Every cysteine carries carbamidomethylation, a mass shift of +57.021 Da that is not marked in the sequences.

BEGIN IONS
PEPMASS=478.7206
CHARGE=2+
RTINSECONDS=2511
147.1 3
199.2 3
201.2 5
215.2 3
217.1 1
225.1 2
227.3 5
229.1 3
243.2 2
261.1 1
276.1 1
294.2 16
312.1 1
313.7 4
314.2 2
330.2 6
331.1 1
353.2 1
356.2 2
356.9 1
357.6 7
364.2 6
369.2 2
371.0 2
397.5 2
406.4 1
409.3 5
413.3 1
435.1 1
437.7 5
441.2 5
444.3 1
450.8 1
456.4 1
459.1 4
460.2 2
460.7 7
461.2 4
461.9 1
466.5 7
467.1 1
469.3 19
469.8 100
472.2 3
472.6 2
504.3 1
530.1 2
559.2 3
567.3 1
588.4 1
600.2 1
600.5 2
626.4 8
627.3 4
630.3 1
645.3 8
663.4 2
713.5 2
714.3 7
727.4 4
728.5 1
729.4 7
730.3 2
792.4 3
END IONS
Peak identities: 147.1: y1 | 294.2: y2 | 409.3: y3 | 314.2: y5 2+ | 714.3: y6 | 243.2: b2 | 330.2: b3 | 459.1: b4-H2O | 645.3: b6-H2O | 792.4: b7-H2O | 215.2: a2 | 469.8: prec-H2O 2+
Candidates, best first: {"ELSM[+15.9949]ADFK": "near certain"}
Error: -5.7 ppm
Cleavages seen: 5 of 7
Protein: Glutathione peroxidase (AB1Y20_021877, A0AB34JNL6)
Protein's organism: Prymnesium parvum

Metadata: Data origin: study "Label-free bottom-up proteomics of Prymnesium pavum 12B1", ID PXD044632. Sample origin: Prymnesium parvum. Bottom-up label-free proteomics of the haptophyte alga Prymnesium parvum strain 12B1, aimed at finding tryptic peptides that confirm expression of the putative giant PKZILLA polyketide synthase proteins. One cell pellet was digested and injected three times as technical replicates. The protein sample was treated with trypsin for digestion. Mass spectrometer Orbitrap Fusion, fragmentation CID. Fragment masses are of low resolution, good to about 0.5 m/z.